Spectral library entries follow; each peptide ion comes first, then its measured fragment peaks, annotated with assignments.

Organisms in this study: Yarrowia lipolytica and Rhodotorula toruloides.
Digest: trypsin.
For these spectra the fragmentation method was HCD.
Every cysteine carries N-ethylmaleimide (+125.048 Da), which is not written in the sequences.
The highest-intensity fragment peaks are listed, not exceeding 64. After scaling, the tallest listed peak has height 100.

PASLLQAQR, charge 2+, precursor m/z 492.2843
120.080 2
136.075 2
141.101 34 a2
155.117 1
158.091 1 y1-17
169.096 31 b2
173.127 2 SL-28 internal
175.118 7 y1
178.326 1
187.143 14
200.102 1 QA internal
201.122 2 SL internal
203.120 1
215.138 7
238.117 6 b3-18
242.149 1 LQ internal
254.149 1
256.128 22 b3
286.151 1 y2-17
303.176 4 y2
314.206 2 SLL internal
323.207 4
341.217 7 a4
351.201 8 b4-18
357.186 1 y3-17
369.212 10 b4
374.213 12 y3
399.234 2 y7-18^2+
434.751 1 y8-18^2+
448.749 2
454.302 4 a5
464.286 2 b5-18
482.296 4 b5
483.279 20 p-18^2+
483.772 4 p-17^2+
484.261 2 y4-18
485.246 2 y4-17
502.272 30 y4
537.276 4
538.280 4
556.307 3
598.328 2 y5-17
610.354 2 b6
615.356 43 y5
622.329 2
668.316 3
669.320 7
728.440 19 y6
735.412 2
767.382 5
768.387 14
797.460 2 y7-18
798.445 2 y7-17
815.471 100 y7
868.497 4 y8-18
869.481 1 y8-17
886.508 56 y8
896.491 1
Confidence: confident

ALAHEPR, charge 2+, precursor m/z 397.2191
110.070 21 imm. H
112.086 4 imm. R-17
120.080 3
136.075 5
136.086 3
157.133 73 a2
166.061 6
175.118 31 y1
178.316 4
181.108 6 AH-28 internal
185.128 32 b2
192.077 4
209.102 15 AH internal
229.045 3
251.149 6
255.144 7 y2-17
267.108 9 HE internal
269.639 86 y4^2+
272.171 90 y2
287.640 4
288.202 7
296.153 3 y5-18^2+
305.158 75 y5^2+
306.845 5
316.903 4
316.943 5
318.854 6
318.898 19
320.858 11
321.869 5
322.187 4 LAH internal
322.839 3
332.206 3
336.854 23
336.908 6
338.145 14 AHE internal
340.717 5
357.879 4
361.701 25 y6^2+
365.228 5 a4
366.848 3
368.902 5
374.215 3
375.206 3
375.715 4
377.142 3
378.856 23
378.904 18
379.700 3
383.203 4 y3-18
393.224 7 b4
401.213 25 y3
414.866 14
473.281 3
475.286 3
494.274 4 a5
522.266 10 b5
526.351 4
537.280 3
538.273 46 y4
543.372 4
609.310 100 y5
722.396 4 y6
729.317 5
Confidence: confident

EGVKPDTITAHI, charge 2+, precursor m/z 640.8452
110.070 46 imm. H
110.079 3
120.079 3
129.100 68
129.112 4
136.074 5
147.111 6
178.321 13
185.091 3
187.070 8 b2
201.123 3
209.101 3 AH internal
223.153 10
228.168 6 VK internal
251.148 11 y2-18
258.144 3 a3
269.159 41 y2
282.106 5
286.138 7 b3
300.116 3
310.149 3 TAH internal
317.216 11
318.220 11
340.196 9 y3
395.194 4
434.232 3 y8^2+
441.244 11 y4
453.244 3
462.242 6 b9-18^2+
497.764 4 b10-18^2+
498.279 23 y9^2+
552.294 6
561.300 14
566.292 12 b11-18^2+
569.246 4
571.293 3
575.297 42 b11^2+
576.323 14 y11^2+
584.303 14
599.300 7 PDTITA internal
606.326 9
609.827 3
612.418 16
622.833 4
626.314 4 b6
631.306 4
631.839 96 p-18^2+
655.378 7 y6
727.393 7
736.361 9
754.368 3
770.396 3 y7
822.448 3
840.445 7 b8
849.446 5 y8-18
867.457 100 y8
923.486 3 b9-18
941.496 6 b9
962.414 5
976.505 3
984.541 3 a10
994.519 16 b10-18
995.550 7 y9
1012.531 46 b10
Confidence: confident

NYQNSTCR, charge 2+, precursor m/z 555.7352
110.349 4
114.091 4
119.885 4
136.075 20 imm. Y
169.380 5
175.118 8 y1
178.317 26
181.218 6
186.086 11
220.752 6
233.092 12
250.118 72 a2
278.114 13 b2
352.738 7
370.012 6
398.216 7
406.172 10 b3
408.174 11 y6-18^2+
423.333 6
442.243 10
460.770 7
490.203 7 y7-17^2+
511.298 22
527.328 100
537.310 8
537.878 6
549.249 7
549.572 10
591.256 22 y4
705.297 59 y5
740.311 7
811.344 15
816.327 17 y6-17
833.354 97 y6
989.380 7
996.419 8 y7
1006.402 48
Confidence: confident

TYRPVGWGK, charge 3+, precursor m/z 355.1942
112.087 4 imm. R-17
120.081 11
129.102 49 y1-18
130.065 25
130.086 29 y1-17
132.081 6
136.076 24 imm. Y
147.113 26 y1
157.108 4
159.092 26 imm. W
169.133 8
173.128 21
186.124 20 y2-18
187.107 6 y2-17
192.102 5
199.108 15
202.108 5 b3-18^2+
204.134 67 y2
211.113 6 b3^2+
216.113 7 GW-28 internal
219.113 8
219.149 7
227.103 31
237.123 46 a2
244.108 6 GW internal
245.643 6
254.154 4
282.157 4
294.955 5
295.177 10
303.146 35
320.172 21 YR internal
325.235 10
366.204 5
390.215 12 y3
400.233 52 y7^2+
403.209 11 b3-18
410.252 6 RPVG internal
421.220 20 b3
434.252 5
447.235 35 y4
481.765 100 y8^2+
488.299 18
489.292 4
516.298 9
545.320 4
546.306 8 y5
568.336 8
573.315 23
596.331 7
617.371 15
625.355 5
643.357 22 y6
653.353 11
671.363 4
674.363 7 b6
687.359 6
731.398 28
759.394 19
764.441 7
788.418 12
816.415 23
833.444 4
834.428 11
Confidence: confident